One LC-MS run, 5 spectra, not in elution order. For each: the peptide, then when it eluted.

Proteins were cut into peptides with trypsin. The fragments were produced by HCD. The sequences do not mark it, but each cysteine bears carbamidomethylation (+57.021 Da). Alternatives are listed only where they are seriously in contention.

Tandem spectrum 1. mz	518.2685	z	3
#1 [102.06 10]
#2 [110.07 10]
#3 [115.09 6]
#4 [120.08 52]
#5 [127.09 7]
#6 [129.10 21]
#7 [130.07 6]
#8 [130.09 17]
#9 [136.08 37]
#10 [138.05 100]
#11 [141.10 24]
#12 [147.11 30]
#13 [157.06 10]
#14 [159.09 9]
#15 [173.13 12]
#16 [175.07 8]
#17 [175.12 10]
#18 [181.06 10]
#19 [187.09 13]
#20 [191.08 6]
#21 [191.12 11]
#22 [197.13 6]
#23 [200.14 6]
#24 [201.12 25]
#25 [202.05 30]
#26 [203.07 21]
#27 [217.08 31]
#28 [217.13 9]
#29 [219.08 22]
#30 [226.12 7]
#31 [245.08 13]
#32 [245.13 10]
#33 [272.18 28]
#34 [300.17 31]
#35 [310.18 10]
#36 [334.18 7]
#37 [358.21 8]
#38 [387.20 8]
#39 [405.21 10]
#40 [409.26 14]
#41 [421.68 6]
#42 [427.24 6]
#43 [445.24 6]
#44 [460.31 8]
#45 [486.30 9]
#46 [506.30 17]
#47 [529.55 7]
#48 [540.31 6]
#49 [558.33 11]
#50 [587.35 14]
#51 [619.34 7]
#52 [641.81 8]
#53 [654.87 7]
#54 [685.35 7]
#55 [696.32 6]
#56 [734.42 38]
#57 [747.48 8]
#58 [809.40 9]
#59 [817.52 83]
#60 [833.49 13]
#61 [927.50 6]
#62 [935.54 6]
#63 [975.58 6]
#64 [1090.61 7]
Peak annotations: y1 147.11 | y2 310.18 | y4 506.30 | y6 747.48 | y8 975.58 | y9 1090.61 | y10²⁺ 619.34 | y11²⁺ 654.87 | b2 245.08 | y1-H2O 129.10 | y1-NH3 130.09 | a2 217.08 | Imm-E 102.06 | Imm-F 120.08 | Imm-Y 136.08
First choice: DEAFDDLLKPVYK (near certain)
Retention time: 102.9 min

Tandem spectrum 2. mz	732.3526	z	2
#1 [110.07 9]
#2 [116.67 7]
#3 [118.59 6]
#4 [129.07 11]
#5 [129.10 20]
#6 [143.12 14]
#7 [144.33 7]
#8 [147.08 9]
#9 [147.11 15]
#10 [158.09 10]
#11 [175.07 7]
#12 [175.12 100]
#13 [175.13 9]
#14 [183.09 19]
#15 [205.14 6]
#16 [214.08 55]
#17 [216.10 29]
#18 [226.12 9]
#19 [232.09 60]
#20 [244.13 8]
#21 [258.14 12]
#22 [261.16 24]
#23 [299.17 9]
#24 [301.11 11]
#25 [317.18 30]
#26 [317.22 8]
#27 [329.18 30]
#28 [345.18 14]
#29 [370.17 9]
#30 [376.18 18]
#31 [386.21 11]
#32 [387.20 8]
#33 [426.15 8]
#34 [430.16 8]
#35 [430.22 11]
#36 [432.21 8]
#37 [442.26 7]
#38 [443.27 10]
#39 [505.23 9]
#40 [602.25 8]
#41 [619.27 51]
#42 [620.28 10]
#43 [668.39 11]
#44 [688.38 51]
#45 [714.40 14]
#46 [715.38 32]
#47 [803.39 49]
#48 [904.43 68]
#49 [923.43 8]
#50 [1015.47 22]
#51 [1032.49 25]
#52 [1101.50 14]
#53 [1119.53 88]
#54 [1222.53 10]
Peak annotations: y1 147.11 | y2 261.16 | y3 376.18 | y4 505.23 | y5 619.27 | y7 803.39 | y8 904.43 | y9 1032.49 | y10 1119.53 | b2 175.07 | b3 232.09 | b4 345.18 | b5 432.21 | y1-H2O 129.10 | y2-NH3 244.13 | y5-NH3 602.25 | y9-NH3 1015.47 | b3-H2O 214.08 | a2 147.08 | a4 317.18 | internal SQ 216.10 | internal SGL 258.14 | internal AIN 299.17 | internal LSQ 329.18 | internal GLSQ 386.21
First choice: SSGLSQTAINEDNK (near certain)
Retention time: 46.5 min

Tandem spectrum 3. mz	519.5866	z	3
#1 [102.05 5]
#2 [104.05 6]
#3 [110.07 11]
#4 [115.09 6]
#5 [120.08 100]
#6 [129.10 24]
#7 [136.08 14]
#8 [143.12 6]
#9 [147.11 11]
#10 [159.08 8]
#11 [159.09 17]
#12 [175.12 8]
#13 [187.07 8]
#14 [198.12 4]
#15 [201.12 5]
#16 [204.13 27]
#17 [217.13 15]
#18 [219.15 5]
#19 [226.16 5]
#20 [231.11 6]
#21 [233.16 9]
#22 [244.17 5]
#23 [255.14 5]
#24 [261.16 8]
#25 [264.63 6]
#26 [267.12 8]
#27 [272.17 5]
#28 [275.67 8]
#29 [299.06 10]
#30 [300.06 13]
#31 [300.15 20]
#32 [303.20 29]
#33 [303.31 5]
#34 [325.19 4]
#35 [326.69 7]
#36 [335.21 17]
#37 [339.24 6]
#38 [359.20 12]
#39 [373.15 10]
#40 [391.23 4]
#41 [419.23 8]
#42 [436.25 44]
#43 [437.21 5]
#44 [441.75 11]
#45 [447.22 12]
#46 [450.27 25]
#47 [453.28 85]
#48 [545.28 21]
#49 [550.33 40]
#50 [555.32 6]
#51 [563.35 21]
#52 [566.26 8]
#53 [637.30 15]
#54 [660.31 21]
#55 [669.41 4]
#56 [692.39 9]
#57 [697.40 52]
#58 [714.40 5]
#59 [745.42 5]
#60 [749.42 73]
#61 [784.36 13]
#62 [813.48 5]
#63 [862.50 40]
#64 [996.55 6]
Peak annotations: y1 175.12 | y2 272.17 | y3 359.20 | y4 545.28 | y5 660.31 | b2 187.07 | b3 300.15 | b4 437.21 | b5 566.26 | b6 637.30 | b7 784.36 | y2-NH3 255.14 | y4-NH3²⁺ 264.63 | a2 159.08 | internal AFLD 447.22 | Imm-E 102.05 | Imm-H 110.07 | Imm-F 120.08 | Imm-W 159.09
First choice: DAIHEAFLDWSPR (near certain)
Probable second peptide in the scan: KPLNPFLGELFVGK (3+), giving y1 147.11 | y2 204.13 | b2 226.16 | y3 303.20 | b3 339.24 | y4 450.27 | b4 453.28 | b5 550.33 | y5 563.35 | b6 697.40 | y7 749.42 | y8 862.50 | b9 996.55
Retention time: 106.4 min

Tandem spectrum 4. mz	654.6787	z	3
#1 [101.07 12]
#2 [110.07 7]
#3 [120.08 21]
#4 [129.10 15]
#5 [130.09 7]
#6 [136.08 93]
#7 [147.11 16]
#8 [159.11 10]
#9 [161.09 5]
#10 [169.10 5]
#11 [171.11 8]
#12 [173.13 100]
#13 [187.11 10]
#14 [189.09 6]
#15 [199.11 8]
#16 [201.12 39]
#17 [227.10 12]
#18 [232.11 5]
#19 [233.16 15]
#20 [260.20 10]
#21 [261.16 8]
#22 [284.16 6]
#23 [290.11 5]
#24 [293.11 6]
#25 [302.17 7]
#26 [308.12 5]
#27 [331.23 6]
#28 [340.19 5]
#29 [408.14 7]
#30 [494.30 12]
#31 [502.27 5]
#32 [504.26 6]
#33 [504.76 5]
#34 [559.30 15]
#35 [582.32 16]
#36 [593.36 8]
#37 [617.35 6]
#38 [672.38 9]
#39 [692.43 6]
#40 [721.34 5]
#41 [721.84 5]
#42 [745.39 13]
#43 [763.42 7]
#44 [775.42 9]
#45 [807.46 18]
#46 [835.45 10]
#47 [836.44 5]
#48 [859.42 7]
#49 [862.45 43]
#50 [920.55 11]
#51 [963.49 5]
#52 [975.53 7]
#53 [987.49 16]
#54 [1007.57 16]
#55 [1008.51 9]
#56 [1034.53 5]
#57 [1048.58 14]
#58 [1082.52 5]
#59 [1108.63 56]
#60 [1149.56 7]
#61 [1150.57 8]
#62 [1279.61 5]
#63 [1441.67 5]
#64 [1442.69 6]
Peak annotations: y1 147.11 | y2 260.20 | y4 504.26 | y5 617.35 | y7 775.42 | y8 862.45 | y9 975.53 | b6 582.32 | b7 745.39 | b8 859.42 | b9 987.49 | y1-H2O 129.10 | y1-NH3 130.09 | b3-H2O²⁺ 169.10 | Imm-Q 101.07 | Imm-Y 136.08
First choice: KPEGAVYNQISSALEDLK (near certain)
Retention time: 100.3 min

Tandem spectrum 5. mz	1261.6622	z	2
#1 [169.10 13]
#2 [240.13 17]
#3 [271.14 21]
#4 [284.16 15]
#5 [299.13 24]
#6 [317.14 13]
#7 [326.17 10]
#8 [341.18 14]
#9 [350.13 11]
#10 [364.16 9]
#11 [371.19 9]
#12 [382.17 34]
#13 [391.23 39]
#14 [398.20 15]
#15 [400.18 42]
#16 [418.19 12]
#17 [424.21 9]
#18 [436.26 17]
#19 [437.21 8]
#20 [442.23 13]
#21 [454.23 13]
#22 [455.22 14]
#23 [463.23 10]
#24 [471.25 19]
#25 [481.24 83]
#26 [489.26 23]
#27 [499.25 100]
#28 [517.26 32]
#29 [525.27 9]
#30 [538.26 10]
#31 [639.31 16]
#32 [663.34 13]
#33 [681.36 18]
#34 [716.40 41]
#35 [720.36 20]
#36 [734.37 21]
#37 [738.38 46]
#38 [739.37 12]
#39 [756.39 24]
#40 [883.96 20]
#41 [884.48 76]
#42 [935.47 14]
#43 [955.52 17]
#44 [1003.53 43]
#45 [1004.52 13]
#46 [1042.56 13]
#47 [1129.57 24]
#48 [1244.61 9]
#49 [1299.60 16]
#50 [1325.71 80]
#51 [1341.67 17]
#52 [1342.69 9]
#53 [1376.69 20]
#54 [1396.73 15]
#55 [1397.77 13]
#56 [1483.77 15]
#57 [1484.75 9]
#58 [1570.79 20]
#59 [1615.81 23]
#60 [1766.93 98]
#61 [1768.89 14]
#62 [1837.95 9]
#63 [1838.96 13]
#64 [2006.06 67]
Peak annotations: y3 391.23 | y6 716.40 | y8 884.48 | y9 955.52 | y10 1042.56 | y11 1129.57 | y13 1325.71 | y14 1396.73 | y15 1483.77 | y16 1570.79 | y18 1766.93 | y18²⁺ 883.96 | y19 1837.95 | y21 2006.06 | y21²⁺ 1003.53 | b4 317.14 | b5 418.19 | b6 517.26 | b9 756.39 | b4-H2O 299.13 | b5-H2O 400.18 | b6-H2O 499.25 | b9-H2O 738.38 | a6 489.26 | internal PA 169.10 | internal PAA 240.13 | internal PVS 284.16 | internal PLD 326.17 | internal PVSS 371.19 | internal PAAPV 436.26 | internal PVSSA 442.23 | y19 isotope 1838.96
First choice: TGGTTVPAAPVSSAPVSSAPAPLDPFK (near certain)
Retention time: 107.2 min